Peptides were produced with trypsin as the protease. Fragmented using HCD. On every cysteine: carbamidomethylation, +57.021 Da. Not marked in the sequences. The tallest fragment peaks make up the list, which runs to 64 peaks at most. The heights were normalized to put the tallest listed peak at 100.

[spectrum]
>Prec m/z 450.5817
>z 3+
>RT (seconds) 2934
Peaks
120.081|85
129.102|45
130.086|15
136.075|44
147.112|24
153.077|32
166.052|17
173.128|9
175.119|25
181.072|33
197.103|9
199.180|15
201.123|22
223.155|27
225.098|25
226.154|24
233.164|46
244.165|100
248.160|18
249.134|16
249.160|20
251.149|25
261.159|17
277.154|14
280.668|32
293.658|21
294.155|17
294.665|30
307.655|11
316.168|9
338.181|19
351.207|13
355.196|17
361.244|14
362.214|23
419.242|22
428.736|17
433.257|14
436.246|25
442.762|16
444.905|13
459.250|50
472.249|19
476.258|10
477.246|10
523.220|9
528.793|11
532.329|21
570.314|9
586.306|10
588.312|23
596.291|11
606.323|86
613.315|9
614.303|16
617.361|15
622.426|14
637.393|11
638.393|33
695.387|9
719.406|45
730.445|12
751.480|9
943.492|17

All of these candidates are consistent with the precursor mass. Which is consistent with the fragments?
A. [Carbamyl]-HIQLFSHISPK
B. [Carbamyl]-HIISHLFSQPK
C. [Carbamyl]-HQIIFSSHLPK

[Carbamyl]-HIISHLFSQPK, candidate B.

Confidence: 0.99
Marked peaks: y2 at 244.165; y5 at 606.323; imm F at 120.081; y4 at 459.250; internal LF-CO at 233.164; y6 at 719.406; y1-H2O at 129.102; b1 at 181.072; a1 at 153.077; internal HL-CO at 223.155; internal SH at 225.098; internal HL at 251.149; y1 at 147.112; y2-H2O at 226.154; y5-H2O at 588.312; internal IS at 201.123; y8²⁺ at 472.249; internal ISH at 338.181; b2 at 294.155; internal LF at 261.159; y8 at 943.492; y7²⁺ at 428.736; y3-NH3 at 355.196; y1-NH3 at 130.086; prec-NH3³⁺ at 444.905; y9²⁺ at 528.793; b4-H2O at 476.258; internal SH-CO at 197.103; b5-H2O at 613.315; b5²⁺ at 316.168; internal IS-CO at 173.128